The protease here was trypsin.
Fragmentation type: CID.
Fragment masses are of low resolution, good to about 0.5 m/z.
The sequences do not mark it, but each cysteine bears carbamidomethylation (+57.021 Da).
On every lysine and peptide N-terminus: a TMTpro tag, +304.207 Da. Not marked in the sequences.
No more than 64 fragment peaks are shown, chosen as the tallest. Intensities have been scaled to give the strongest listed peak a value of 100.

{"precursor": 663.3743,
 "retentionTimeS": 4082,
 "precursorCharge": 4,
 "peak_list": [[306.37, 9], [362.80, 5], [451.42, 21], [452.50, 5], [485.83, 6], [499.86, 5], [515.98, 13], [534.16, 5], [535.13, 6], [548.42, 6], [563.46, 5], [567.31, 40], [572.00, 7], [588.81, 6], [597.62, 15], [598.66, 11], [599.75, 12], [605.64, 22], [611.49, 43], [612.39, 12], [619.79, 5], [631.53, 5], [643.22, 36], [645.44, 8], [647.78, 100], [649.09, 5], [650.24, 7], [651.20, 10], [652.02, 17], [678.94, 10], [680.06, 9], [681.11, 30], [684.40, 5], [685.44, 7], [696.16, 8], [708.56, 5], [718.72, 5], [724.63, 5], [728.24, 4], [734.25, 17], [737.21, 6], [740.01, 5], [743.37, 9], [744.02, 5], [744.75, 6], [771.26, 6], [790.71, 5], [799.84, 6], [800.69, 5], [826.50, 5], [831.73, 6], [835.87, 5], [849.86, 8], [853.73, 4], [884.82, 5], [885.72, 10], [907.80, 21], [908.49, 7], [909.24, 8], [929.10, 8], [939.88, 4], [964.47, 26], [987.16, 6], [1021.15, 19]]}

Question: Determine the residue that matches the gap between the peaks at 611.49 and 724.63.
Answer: The observed gap, 113.14, agrees with the residue mass of leucine or isoleucine (L/I), 113.08.

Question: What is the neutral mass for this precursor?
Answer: First m/z − 1.00728, then × 4: 2649.468 Da.

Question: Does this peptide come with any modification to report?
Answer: No, there is none to report.

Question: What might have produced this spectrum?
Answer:
1. VNENKYENVDLLCK (0.99)

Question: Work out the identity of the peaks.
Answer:
647.78,y8²⁺
611.49,y2
964.47,b11²⁺
907.80,b10²⁺
451.42,y1
597.62,b5²⁺
612.39,y2+i
678.94,b6²⁺
306.37,y2²⁺
743.37,b7²⁺ or b4-H2O
724.63,y3
452.50,y1+i

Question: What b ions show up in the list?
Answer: b5, b6, b10 and b11.

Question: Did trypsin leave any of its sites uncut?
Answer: The sequence shows 1: after K5.

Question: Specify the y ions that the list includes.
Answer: y1, y2, y3 and y8.

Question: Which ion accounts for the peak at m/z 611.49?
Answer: The ion at m/z 611.49 is y2, corresponding to the last 2 residues (CK), charge 1+.